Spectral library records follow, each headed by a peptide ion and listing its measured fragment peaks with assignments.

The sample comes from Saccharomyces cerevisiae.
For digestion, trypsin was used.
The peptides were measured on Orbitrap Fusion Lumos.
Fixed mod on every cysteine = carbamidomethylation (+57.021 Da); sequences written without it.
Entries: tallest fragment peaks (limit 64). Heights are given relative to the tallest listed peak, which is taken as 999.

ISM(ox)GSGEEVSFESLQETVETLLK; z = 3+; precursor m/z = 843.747
173.1283[156] <a2>;178.2718[68];178.2768[158];201.1231[108] <b2>;207.1125[173] <internal SF-CO>
233.1646[61];235.1074[131] <internal SF>;242.1496[122] <internal LQ>;258.1081[78] <internal QE>;260.1966[161] <y2>
277.1180[122] <internal FE>;312.1550[82];329.1815[75] <internal SLQ>;346.1395[148] <internal SFE-H2O>;364.1500[179] <internal SFE>
373.2807[116] <y3>;433.1717[92];474.3281[295] <y4>;488.2077[83];521.7920[201] <y9-H2O(2+)>
546.2559[57];561.7411[79];603.3705[328] <y5>;660.2650[56] <b7-H2O>;676.2239[60]
678.2755[157] <b7>;694.2337[83];702.4388[290] <y6>;706.2708[63];743.3950[97]
752.3994[121];775.2919[101];789.3071[129] <b8-H2O>;793.3024[132];803.4864[626] <y7>
807.3179[307] <b8>;888.3756[157] <b9-H2O>;906.3863[461] <b9>;914.5177[130] <y8-H2O>;932.5284[900] <y8>
957.3966[56];975.4077[370] <b10-H2O>;975.5015[92];993.4179[211] <b10>;1025.5525[69]
1042.5770[102] <y9-H2O>;1043.5621[390] <y9-NH3>;1060.5865[999] <y9>;1088.5857[150];1089.5188[67]
1122.4751[74] <b11-H2O>;1140.4856[88] <b11>;1173.6703[226] <y10>;1201.6697[86];1242.6904[54] <y11-H2O>
1243.6816[89] <y11-NH3>;1260.7021[469] <y11>;1269.5277[130] <b12>;1338.5493[283] <b13-H2O>;1356.5594[88] <b13>
1371.7354[66] <y12-H2O>;1389.7437[152] <y12>;1537.8151[63];1624.8461[73]
Match confidence: very strong, 99%

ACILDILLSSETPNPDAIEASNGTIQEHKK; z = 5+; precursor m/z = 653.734
178.2744[115];201.1234[73] <internal LS>;212.1030[281] <internal PN>;213.0870[191] <internal PD>;232.0750[175] <b2>
284.1241[92] <internal PDA>;286.1032[79];342.2023[75] <internal ILD>;345.1591[162] <b3>;387.1512[89]
400.2226[75];405.1616[143] <internal SSET>;424.1827[88] <internal PNPD>;437.7387[124];438.2403[168]
456.7650[87];458.2432[88] <b4>;541.2077[92];550.2860[291];555.2596[93] <b5-H2O>
570.3438[83];571.3017[101] <y10(2+)>;573.2701[342] <b5>;579.9639[444] <y16(3+)>;595.3451[79]
606.8203[300] <y11(2+)>;637.3306[85];648.3474[139];650.3292[271] <y18(3+)>;658.3591[107] <a6>
662.3359[148] <y12-H2O(2+)>;668.3423[71] <b6-H2O>;669.3680[79] <y5>;671.3416[745] <y12(2+)>;678.3406[76]
684.0115[161] <y19(3+)>;684.3457[233] <y19(3+) isotope>;686.3540[823] <b6>;727.8835[306] <y13(2+)>;750.3667[97]
763.4019[387] <y14(2+)>;773.3702[72];779.0436[97];799.4379[634] <b7>;820.9153[140] <y15(2+)>
854.4140[82];855.4172[125];860.4368[112] <y24(3+)>;865.9645[89];869.4416[999] <y16(2+)>
874.4701[167];875.4722[225];880.9641[117];902.9828[139];912.5216[116] <b8>
924.4802[85];926.4631[131] <y17(2+)>;940.5208[98] <y8>;966.4808[126] <y18-NH3(2+)>;974.9891[976] <y18(2+)>
1025.5132[188] <y19(2+)>;1141.5951[115] <y10>;1212.6322[97] <y11>;1341.6737[92] <y12>
Match confidence: very strong, 99%